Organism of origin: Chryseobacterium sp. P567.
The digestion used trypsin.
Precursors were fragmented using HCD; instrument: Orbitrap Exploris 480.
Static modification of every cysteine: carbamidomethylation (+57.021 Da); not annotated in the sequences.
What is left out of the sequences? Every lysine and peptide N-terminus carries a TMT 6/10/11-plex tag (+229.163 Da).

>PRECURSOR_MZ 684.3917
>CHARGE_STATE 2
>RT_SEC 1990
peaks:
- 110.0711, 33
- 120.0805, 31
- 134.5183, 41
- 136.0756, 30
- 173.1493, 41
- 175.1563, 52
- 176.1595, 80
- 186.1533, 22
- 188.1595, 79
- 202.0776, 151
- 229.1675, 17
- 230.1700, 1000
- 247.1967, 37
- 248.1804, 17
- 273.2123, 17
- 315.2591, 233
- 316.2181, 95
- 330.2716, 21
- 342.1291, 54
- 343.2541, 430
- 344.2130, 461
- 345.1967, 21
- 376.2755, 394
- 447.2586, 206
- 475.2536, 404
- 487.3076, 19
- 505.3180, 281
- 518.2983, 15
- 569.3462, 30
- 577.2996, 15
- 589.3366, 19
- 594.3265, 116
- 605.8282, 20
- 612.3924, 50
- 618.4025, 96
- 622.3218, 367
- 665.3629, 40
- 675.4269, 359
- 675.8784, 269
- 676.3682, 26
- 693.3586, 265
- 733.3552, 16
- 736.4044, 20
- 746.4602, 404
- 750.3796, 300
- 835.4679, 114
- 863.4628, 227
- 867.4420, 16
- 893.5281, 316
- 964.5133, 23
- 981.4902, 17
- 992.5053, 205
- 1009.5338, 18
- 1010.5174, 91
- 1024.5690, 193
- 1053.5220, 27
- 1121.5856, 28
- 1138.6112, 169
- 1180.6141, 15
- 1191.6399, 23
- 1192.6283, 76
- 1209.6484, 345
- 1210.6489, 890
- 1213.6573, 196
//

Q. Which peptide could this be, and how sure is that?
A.
1) NMFAGIEK, probability 99%

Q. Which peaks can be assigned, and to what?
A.
- F immonium, 120.08
- cleaved tag, 230.17
- a1, 316.22
- b1, 344.21
- y1, 376.28
- a2, 447.26
- b2, 475.25
- y2-H2O, 487.31
- y2, 505.32
- a3, 594.33
- y3, 618.40
- b3, 622.32
- a4, 665.36
- y4, 675.43
- prec-NH3²⁺, 675.88
- b4, 693.36
- b5-NH3, 733.36
- y5, 746.46
- b5, 750.38
- a6, 835.47
- b6, 863.46
- y6, 893.53
- a7, 964.51
- b7, 992.51
- y7, 1024.57

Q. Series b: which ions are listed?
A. b1, b2, b3, b4, b5, b6 and b7.

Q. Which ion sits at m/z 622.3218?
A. m/z 622.3218 = b3; the first 3 residues (NMF), charge 1+.

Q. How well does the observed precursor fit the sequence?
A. Calculation gives m/z 684.3915, hence an error of +0.3 ppm.

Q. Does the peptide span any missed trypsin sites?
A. The peptide contains none.